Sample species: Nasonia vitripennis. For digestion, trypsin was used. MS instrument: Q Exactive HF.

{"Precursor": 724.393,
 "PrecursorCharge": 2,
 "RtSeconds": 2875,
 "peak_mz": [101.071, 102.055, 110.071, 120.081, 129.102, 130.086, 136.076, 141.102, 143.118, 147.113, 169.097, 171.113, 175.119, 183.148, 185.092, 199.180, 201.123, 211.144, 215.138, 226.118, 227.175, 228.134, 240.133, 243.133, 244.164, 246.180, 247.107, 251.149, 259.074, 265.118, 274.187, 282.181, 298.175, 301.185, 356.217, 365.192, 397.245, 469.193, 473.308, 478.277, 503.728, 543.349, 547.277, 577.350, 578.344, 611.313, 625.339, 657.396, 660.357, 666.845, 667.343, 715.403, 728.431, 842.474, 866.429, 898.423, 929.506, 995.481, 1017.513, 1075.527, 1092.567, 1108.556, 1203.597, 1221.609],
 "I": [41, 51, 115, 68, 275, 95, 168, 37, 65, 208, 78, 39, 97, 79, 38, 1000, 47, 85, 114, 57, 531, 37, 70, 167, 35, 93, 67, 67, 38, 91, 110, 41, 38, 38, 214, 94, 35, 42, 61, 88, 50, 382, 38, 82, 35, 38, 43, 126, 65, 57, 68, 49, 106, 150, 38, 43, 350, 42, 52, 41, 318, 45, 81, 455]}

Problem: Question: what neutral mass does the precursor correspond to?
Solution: 1446.771 Da, calculated as (m/z − 1.00728) × 2.

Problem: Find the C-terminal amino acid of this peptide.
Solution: Lysine (K).

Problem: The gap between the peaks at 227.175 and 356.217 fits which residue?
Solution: The step is 129.042; glutamate (E) has residue mass 129.043 and matches it.

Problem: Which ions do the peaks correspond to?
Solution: 147.11 is y1 | 246.18 is y2 | 543.35 is y5 | 657.40 is y6 | 728.43 is y7 | 842.47 is y8 | 929.51 is y9 | 1092.57 is y10 | 1221.61 is y11 | 611.31 is y11 2+ | 227.18 is b2 | 356.22 is b3 | 129.10 is y1-H2O | 130.09 is y1-NH3 | 1203.60 is y11-H2O | 199.18 is a2 | 185.09 is internal PS | 201.12 is internal SL | 215.14 is internal IE-CO | 243.13 is internal IE | 298.18 is internal PSL | 397.25 is internal PSLV | 102.06 is Imm-E | 136.08 is Imm-Y

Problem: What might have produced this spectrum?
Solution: IIEYSNANPSLVK, probability 99%